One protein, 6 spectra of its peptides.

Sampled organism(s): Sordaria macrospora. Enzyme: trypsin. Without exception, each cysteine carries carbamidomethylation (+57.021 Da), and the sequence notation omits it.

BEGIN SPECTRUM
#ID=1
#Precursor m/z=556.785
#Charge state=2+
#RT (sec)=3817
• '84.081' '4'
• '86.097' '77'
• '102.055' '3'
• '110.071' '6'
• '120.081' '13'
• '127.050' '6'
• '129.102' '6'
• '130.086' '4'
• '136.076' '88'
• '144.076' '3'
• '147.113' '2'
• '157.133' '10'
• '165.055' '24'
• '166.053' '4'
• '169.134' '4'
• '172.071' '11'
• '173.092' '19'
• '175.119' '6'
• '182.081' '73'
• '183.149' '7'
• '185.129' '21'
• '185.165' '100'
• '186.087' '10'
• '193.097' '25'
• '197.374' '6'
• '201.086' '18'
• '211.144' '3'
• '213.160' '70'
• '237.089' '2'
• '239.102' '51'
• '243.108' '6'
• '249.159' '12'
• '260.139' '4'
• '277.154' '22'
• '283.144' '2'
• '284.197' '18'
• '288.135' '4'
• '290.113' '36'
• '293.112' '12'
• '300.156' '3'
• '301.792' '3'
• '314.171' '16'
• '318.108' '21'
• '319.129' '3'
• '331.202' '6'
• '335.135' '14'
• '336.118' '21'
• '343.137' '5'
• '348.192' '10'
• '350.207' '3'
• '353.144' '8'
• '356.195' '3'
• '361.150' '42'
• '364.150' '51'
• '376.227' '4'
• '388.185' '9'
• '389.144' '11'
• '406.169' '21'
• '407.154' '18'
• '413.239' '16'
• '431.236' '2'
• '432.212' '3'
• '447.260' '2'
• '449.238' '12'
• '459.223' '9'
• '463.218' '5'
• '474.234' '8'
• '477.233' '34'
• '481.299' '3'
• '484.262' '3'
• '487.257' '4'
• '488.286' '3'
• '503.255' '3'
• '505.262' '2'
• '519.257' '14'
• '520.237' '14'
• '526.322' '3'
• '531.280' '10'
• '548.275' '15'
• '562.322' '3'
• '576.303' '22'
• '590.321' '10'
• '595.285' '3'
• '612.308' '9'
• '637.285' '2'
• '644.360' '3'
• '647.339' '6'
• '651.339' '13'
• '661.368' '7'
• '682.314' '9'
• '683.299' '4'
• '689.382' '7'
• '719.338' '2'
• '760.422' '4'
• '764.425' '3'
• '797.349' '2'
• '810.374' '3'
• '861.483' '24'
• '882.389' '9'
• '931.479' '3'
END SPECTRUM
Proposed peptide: VLAEYLANGY
Assignment confidence: 99%
Also possible: none found
Explained peaks: 86.097 = imm. L/I | 102.055 = imm. E | 136.076 = imm. Y | 144.076 = internal-NG-CO | 157.133 = internal-LA-CO | 172.071 = internal-NG | 173.092 = internal-AE-CO | 182.081 = y1 | 185.129 = internal-LA | 185.165 = a2 | 186.087 = internal-AN | 201.086 = internal-AE | 213.160 = b2 | 239.102 = y2 | 243.108 = internal-ANG | 249.159 = internal-YL-CO | 277.154 = internal-YL | 284.197 = b3 | 293.112 = internal-EY | 314.171 = internal-LAE | 335.135 = y3-H2O | 336.118 = y3-NH3 | 348.192 = internal-YLA | 353.144 = y3 | 356.195 = internal-LANG | 364.150 = internal-AEY | 406.169 = y4-H2O | 407.154 = y4-NH3 | 413.239 = b4 | 477.233 = internal-LAEY | 520.237 = y5-NH3 | 548.275 = precursor-NH3^2+ | 576.303 = b5 | 683.299 = y6-NH3 | 689.382 = b6 | 760.422 = b7 | 931.479 = b9

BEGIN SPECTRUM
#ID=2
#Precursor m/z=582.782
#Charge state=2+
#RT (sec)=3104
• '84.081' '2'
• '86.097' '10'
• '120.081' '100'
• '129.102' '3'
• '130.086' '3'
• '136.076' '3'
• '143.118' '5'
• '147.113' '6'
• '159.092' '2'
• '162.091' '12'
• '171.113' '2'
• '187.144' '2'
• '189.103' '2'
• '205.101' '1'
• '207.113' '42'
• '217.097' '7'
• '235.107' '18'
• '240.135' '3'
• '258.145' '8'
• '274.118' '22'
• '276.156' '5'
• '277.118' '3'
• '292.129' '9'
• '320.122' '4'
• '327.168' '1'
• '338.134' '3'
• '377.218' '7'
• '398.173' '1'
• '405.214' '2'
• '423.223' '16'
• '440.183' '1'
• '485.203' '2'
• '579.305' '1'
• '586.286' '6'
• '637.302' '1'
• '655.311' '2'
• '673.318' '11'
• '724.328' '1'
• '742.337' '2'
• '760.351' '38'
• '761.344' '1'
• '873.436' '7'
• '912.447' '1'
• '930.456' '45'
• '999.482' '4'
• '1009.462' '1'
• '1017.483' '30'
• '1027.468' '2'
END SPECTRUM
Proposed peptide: FSGLSSYFEK
Assignment confidence: 99%
Also possible: none found
Explained peaks: 84.081 = imm. K-NH3 | 86.097 = imm. L/I | 120.081 = imm. F | 129.102 = y1-H2O | 130.086 = y1-NH3 | 136.076 = imm. Y | 143.118 = internal-GL-CO | 147.113 = y1 | 171.113 = internal-GL | 207.113 = a2 | 217.097 = b2-H2O | 235.107 = b2 | 258.145 = y2-H2O | 274.118 = b3-H2O | 276.156 = y2 | 277.118 = internal-FE | 292.129 = b3 | 320.122 = internal-SSY-H2O | 338.134 = internal-SSY | 377.218 = a4 | 398.173 = internal-SYF | 405.214 = b4 | 423.223 = y3 | 440.183 = internal-YFE | 485.203 = internal-SSYF | 586.286 = y4 | 655.311 = y5-H2O | 673.318 = y5 | 724.328 = b7-H2O | 742.337 = b7 | 760.351 = y6 | 873.436 = y7 | 912.447 = y8-H2O | 930.456 = y8 | 999.482 = y9-H2O | 1017.483 = y9

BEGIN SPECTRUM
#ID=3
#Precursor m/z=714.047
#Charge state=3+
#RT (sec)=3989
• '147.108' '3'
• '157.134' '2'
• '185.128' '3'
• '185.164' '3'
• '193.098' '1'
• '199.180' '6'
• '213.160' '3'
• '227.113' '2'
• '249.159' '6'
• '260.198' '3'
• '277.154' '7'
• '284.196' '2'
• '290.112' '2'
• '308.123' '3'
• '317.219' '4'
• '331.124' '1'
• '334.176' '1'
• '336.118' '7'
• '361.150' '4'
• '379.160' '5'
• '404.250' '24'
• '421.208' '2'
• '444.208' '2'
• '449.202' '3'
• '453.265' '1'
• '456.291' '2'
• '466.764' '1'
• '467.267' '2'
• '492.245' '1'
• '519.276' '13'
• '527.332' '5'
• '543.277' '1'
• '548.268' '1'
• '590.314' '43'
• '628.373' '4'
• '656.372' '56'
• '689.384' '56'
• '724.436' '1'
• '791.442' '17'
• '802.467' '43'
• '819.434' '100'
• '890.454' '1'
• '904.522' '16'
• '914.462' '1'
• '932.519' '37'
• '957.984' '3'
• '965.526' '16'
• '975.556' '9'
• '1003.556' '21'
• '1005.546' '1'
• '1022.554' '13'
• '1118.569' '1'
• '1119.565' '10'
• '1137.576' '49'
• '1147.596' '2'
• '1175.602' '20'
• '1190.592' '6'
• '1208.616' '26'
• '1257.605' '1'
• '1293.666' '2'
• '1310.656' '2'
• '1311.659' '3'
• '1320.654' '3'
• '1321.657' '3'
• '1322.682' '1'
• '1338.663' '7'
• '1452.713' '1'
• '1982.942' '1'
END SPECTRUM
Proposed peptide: SRVLAEYLAN[Deamidated]GYLVADSGLK
Assignment confidence: 99%
Also possible: none found
Explained peaks: 157.134 = internal-LA-CO | 185.128 = internal-LA | 185.164 = internal-VL-CO | 213.160 = internal-VL | 227.113 = b2-NH3 | 249.159 = internal-YL-CO | 260.198 = y2 | 277.154 = internal-YL | 284.196 = internal-VLA | 317.219 = y3 | 331.124 = internal-ADSG | 334.176 = internal-GYL | 336.118 = internal-N[Deamidated]GY | 404.250 = y4 | 449.202 = internal-N[Deamidated]GYL | 456.291 = b4 | 466.764 = b8^2+ | 519.276 = y5 | 527.332 = b5 | 590.314 = y6 | 628.373 = a6 | 656.372 = b6 | 689.384 = y7 | 791.442 = a7 | 802.467 = y8 | 819.434 = b7 | 890.454 = y17-H2O^2+ | 904.522 = a8 | 932.519 = b8 | 965.526 = y9 | 975.556 = a9 | 1003.556 = b9 | 1022.554 = y10 | 1119.565 = y11-H2O | 1137.576 = y11 | 1175.602 = b11 | 1208.616 = y12 | 1320.654 = b12-H2O | 1321.657 = b12-H2O M+1 | 1338.663 = b12

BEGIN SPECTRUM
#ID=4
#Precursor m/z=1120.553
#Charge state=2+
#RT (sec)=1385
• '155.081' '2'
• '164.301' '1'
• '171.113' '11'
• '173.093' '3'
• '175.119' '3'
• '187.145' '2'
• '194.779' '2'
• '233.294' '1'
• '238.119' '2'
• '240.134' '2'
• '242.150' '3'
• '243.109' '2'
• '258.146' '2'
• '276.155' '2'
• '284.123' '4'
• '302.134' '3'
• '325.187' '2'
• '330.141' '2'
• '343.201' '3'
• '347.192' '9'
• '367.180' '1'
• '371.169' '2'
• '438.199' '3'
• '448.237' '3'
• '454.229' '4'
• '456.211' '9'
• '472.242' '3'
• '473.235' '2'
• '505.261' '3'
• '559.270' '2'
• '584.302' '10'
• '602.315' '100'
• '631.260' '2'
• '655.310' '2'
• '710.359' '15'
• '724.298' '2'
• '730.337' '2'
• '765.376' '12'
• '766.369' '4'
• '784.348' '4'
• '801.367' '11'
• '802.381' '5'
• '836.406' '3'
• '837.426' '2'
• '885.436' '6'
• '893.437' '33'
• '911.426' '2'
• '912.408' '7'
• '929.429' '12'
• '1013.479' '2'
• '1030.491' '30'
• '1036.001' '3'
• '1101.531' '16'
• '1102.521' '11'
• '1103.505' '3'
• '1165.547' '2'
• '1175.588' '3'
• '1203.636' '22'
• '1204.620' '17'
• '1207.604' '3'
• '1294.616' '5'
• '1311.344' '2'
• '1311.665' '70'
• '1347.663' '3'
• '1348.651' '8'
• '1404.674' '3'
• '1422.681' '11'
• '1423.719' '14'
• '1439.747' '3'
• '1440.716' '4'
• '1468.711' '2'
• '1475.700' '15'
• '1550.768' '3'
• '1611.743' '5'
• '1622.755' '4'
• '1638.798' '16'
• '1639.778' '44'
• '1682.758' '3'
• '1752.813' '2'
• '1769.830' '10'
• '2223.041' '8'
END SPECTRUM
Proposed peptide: AVATESNQQPIAHGAYPGTAEK
Assignment confidence: 99%
Also possible: none found
Explained peaks: 155.081 = internal-PG | 171.113 = b2 | 173.093 = internal-AT | 242.150 = b3 | 243.109 = internal-NQ | 258.146 = y2-H2O | 276.155 = y2 | 284.123 = internal-ATE-H2O | 302.134 = internal-ATE | 325.187 = b4-H2O | 330.141 = internal-SNQ | 343.201 = b4 | 347.192 = y3 | 371.169 = internal-NQQ | 448.237 = y4 | 454.229 = b5-H2O | 456.211 = internal-PGTAE | 472.242 = b5 | 505.261 = y5 | 559.270 = b6 | 584.302 = y6-H2O | 602.315 = y6 | 655.310 = b7-H2O | 765.376 = y7 | 784.348 = b8-NH3 | 801.367 = b8 | 836.406 = y8 | 893.437 = y9 | 911.426 = b9-H2O | 912.408 = b9-NH3 | 929.429 = b9 | 1013.479 = y10-NH3 | 1030.491 = y10 | 1101.531 = y11 | 1311.665 = y13 | 1347.663 = b13 | 1404.674 = b14 | 1422.681 = y14-NH3 | 1439.747 = y14 | 1475.700 = b15 | 1550.768 = y15-NH3 | 1638.798 = b16

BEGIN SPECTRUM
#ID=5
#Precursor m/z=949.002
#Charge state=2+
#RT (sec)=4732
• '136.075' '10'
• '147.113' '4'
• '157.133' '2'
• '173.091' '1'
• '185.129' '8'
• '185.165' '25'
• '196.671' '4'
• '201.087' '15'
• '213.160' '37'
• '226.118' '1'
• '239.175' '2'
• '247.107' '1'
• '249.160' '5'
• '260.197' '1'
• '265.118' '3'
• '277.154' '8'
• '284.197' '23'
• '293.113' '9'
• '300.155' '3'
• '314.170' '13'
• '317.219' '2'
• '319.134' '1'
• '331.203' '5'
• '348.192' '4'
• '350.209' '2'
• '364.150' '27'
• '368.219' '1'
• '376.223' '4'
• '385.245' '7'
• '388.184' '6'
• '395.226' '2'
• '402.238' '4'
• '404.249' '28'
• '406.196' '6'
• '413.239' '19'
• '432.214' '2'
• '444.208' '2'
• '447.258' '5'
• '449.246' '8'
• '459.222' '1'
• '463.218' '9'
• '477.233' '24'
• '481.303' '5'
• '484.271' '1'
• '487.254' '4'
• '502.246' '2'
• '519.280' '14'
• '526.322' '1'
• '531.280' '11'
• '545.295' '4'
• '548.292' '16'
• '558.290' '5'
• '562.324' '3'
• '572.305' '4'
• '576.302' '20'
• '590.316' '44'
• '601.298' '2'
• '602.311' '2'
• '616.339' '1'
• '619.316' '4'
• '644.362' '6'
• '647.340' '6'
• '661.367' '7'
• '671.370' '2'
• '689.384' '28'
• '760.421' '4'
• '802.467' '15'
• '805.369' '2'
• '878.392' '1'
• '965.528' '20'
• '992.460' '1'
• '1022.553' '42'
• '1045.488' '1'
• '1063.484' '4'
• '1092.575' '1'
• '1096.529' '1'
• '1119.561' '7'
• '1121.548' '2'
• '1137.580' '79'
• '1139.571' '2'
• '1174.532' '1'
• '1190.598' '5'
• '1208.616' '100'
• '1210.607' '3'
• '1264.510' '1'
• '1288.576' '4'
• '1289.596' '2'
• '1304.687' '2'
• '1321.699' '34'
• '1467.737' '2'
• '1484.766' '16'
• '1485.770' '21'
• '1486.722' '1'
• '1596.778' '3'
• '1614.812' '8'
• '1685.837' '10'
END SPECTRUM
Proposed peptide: VLAEYLAN[Deamidated]GYLVADSGLK
Assignment confidence: 99%
Also possible: none found
Explained peaks: 136.075 = imm. Y | 147.113 = y1 | 157.133 = internal-LA-CO | 173.091 = internal-AE-CO | 185.129 = internal-LA | 185.165 = a2 | 201.087 = internal-AE | 213.160 = b2 | 249.160 = internal-YL-CO | 260.197 = y2 | 265.118 = internal-EY-CO | 277.154 = internal-YL | 284.197 = b3 | 293.113 = internal-EY | 300.155 = internal-LAN[Deamidated] | 314.170 = internal-LAE | 317.219 = y3 | 348.192 = internal-YLA | 364.150 = internal-AEY | 376.223 = internal-YLV | 385.245 = a4 | 388.184 = internal-EYL-H2O | 395.226 = b4-H2O | 404.249 = y4 | 406.196 = internal-EYL | 413.239 = b4 | 447.258 = internal-YLVA | 463.218 = internal-YLAN[Deamidated] | 477.233 = internal-LAEY | 502.246 = y5-NH3 | 519.280 = y5 | 558.290 = b5-H2O | 572.305 = y6-H2O | 576.302 = b5 | 590.316 = y6 | 671.370 = b6-H2O | 689.384 = b6 | 760.421 = b7 | 802.467 = y8 | 965.528 = y9 | 1022.553 = y10 | 1119.561 = y11-H2O | 1137.580 = y11 | 1190.598 = b11-H2O | 1208.616 = b11 | 1321.699 = y13 | 1467.737 = y14-NH3 | 1484.766 = y14 | 1485.770 = y14 M+1 | 1596.778 = y15-NH3

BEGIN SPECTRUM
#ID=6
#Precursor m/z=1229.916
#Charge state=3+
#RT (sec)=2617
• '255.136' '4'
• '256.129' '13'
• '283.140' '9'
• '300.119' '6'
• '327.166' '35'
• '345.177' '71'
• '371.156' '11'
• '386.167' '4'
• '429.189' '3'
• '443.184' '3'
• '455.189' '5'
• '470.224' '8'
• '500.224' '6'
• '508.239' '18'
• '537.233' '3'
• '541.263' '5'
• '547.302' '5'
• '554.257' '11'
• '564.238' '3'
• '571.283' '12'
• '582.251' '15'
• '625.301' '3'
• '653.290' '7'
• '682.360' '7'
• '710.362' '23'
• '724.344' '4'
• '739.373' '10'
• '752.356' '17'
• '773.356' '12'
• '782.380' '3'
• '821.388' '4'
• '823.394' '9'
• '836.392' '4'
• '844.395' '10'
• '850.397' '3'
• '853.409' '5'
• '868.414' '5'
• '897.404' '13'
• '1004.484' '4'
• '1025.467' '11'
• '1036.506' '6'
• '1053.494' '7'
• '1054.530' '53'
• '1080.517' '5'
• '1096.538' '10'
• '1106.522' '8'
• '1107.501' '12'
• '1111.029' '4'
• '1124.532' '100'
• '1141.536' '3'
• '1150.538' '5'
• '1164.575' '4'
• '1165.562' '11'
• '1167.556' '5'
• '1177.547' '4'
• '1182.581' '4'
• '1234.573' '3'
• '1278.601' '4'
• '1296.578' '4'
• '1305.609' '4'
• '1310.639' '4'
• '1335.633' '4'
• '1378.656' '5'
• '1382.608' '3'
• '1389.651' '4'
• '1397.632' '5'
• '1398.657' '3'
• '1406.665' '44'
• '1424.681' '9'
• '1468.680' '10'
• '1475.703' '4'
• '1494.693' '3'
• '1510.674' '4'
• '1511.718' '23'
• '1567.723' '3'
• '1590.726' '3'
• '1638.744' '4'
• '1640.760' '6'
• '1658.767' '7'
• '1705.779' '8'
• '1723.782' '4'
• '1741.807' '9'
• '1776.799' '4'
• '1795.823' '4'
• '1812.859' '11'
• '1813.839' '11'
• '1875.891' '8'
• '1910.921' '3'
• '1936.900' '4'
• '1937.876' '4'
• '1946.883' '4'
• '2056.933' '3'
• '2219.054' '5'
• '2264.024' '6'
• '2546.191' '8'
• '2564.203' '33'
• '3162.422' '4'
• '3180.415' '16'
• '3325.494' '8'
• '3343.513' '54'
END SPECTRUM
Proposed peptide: AGQEGKPNDQVPGGAPSDAVATESNQQPIAHGAYPGTA
Assignment confidence: 99%
Also possible: none found
Explained peaks: 256.129 = internal-APS | 283.140 = internal-PGGA | 300.119 = internal-PSD | 327.166 = y4-H2O | 345.177 = y4 | 371.156 = internal-APSD | 386.167 = b4 | 429.189 = internal-HGAY | 443.184 = b5 | 455.189 = internal-PNDQ | 470.224 = internal-PSDAV | 508.239 = y5 | 541.263 = internal-PSDAVA | 554.257 = b6-NH3 | 571.283 = b6 | 752.356 = b16^2+ | 773.356 = y8 | 782.380 = b8 | 844.395 = y9 | 897.404 = b9 | 1025.467 = b10 | 1036.506 = y11-H2O | 1054.530 = y11 | 1096.538 = a11 | 1106.522 = b11-H2O | 1107.501 = b11-NH3 | 1124.532 = b11 | 1141.536 = y23^2+ | 1164.575 = y12-H2O | 1165.562 = y12-NH3 | 1182.581 = y12 | 1278.601 = b13 | 1310.639 = y13 | 1335.633 = b14 | 1389.651 = b15-NH3 | 1406.665 = b15 | 1424.681 = y14 | 1494.693 = y15-NH3 | 1510.674 = y31^2+ | 1511.718 = y15 | 1590.726 = b17 | 1640.760 = y16 | 1705.779 = b18 | 1723.782 = y17-H2O | 1741.807 = y17 | 1776.799 = b19 | 1795.823 = y18-NH3 | 1812.859 = y18 | 1875.891 = b20 | 1946.883 = b21 | 2264.024 = b24 | 2546.191 = y27-H2O | 2564.203 = y27 | 3162.422 = b33-H2O | 3325.494 = b34-H2O | 3343.513 = b34

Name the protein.
RRM domain-containing protein (SMACR_00702, A0A8S8ZWS9).

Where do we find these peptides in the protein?
SRVLAEYLANGYLVADSGLK (105-124), VLAEYLANGY (107-116), VLAEYLANGYLVADSGLK (107-124), FSGLSSYFEK (173-182), AGQEGKPNDQVPGGAPSDAVATESNQQPIAHGAYPGTA (240-277), AVATESNQQPIAHGAYPGTAEK (258-279).

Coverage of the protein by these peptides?
Sequence coverage is 25% (70 of 282 residues).